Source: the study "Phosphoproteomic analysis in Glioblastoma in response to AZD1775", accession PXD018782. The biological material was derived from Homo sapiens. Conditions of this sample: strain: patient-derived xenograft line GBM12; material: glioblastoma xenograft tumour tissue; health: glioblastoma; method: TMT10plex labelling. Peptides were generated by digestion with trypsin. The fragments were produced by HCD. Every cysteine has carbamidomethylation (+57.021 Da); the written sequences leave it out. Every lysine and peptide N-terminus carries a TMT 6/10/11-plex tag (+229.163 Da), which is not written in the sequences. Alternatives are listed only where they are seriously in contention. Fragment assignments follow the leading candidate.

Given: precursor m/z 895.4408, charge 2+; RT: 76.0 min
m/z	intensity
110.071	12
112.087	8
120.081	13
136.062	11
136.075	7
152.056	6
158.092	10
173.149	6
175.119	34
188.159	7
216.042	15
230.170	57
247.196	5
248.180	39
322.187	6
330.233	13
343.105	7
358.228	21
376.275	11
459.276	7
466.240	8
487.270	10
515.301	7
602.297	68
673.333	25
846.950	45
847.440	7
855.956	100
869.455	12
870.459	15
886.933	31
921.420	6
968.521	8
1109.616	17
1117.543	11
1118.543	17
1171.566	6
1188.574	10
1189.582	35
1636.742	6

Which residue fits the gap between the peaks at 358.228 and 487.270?
The residue matching the gap of 129.042 is glutamate (E), residue mass 129.043.

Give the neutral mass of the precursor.
First m/z − 1.00728, then × 2: 1788.867 Da.

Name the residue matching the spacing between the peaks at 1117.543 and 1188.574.
A difference of 71.031 is observed; it matches alanine (A), residue mass 71.037.

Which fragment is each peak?
175.12 (y1 +R), 322.19 (y2 +F), 466.24 (y4 +GS), 921.42 (y7 +VY[+79.9663]L), 1117.54 (y9 +PV), 1188.57 (y10 +A), 358.23 (b1 +Q), 487.27 (b2 +E), 602.30 (b3 +D), 673.33 (b4 +A), 869.46 (b6 +PV), 968.52 (b7 +V), 158.09 (y1-NH3), 330.23 (a1), 459.28 (a2), 343.11 (int. VY[+79.9663]), 112.09 (R-NH3 immonium), 120.08 (F immonium), 136.08 (Y immonium), 216.04 (Y(ph) immonium), 230.17 (cleaved tag)

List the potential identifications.
1) QEDAPVVY[+79.9663]LGSFR (secure)

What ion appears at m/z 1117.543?
Ion y9 is the peak at m/z 1117.543: the last 9 residues (PVVYLGSFR), charge 1+.

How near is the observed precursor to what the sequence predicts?
Compared with the calculated m/z (895.4398), the error amounts to +1.1 ppm.